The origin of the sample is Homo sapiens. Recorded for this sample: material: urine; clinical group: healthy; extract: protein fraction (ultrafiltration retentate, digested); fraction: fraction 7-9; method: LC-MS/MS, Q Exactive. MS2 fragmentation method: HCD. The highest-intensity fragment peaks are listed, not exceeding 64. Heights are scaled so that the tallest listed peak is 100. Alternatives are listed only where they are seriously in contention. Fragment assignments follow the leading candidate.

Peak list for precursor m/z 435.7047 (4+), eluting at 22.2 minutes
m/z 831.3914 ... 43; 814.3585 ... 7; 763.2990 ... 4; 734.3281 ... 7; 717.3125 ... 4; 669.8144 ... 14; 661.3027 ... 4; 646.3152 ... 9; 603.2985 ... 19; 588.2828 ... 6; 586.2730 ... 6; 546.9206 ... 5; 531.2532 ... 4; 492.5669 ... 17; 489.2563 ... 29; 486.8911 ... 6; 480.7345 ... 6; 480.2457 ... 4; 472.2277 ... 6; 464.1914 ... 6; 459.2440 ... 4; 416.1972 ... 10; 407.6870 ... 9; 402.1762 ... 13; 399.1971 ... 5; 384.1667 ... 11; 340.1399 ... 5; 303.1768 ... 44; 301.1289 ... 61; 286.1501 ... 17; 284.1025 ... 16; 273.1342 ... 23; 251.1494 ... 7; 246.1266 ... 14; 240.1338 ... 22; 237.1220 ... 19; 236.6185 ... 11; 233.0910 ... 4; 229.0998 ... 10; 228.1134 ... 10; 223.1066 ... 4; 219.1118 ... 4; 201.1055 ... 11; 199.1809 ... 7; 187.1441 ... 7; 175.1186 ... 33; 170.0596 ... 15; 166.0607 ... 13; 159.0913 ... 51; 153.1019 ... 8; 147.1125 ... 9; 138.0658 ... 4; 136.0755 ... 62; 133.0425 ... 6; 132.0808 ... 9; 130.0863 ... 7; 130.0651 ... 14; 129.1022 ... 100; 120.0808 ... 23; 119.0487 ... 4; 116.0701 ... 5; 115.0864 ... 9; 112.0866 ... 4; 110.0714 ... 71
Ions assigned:
* 175.12 = y(1)
* 303.18 = y(2)
* 489.26 = y(3)
* 603.30 = y(4)
* 831.39 = y(6)
* 416.20 = y(6)²⁺
* 480.25 = y(7)²⁺
* 588.28 = y(9)²⁺
* 669.81 = y(10)²⁺
* 492.57 = y(11)³⁺
* 546.92 = y(12)³⁺
* 402.18 = b(3)
* 286.15 = y(2)-NH3
* 472.23 = y(3)-NH3
* 236.62 = y(3)-NH3²⁺
* 586.27 = y(4)-NH3
* 717.31 = y(5)-NH3
* 814.36 = y(6)-NH3
* 407.69 = y(6)-NH3²⁺
* 661.30 = y(10)-NH3²⁺
* 384.17 = b(3)-H2O
* 763.30 = b(6)-H2O
* 237.12 = a(2)
* 201.11 = internal PM-CO
* 229.10 = internal PM
* 273.13 = internal YH-CO
* 301.13 = internal YH
* 464.19 = internal YHY
* 110.07 = imm(H)
* 112.09 = imm(R-NH3)
* 136.08 = imm(Y)
* 159.09 = imm(W)
Candidates, best first: {"TYHYSEKPMNWQR": "very strong"}
Modifications: none; Molecular formula: C78H110N22O22S; Explained intensity: 63%; Cleavages seen: 10 of 12; Organism: Homo sapiens; Neutral mass: 1738.790 Da; Order not shown by the fragments: S5-E6, P8-M9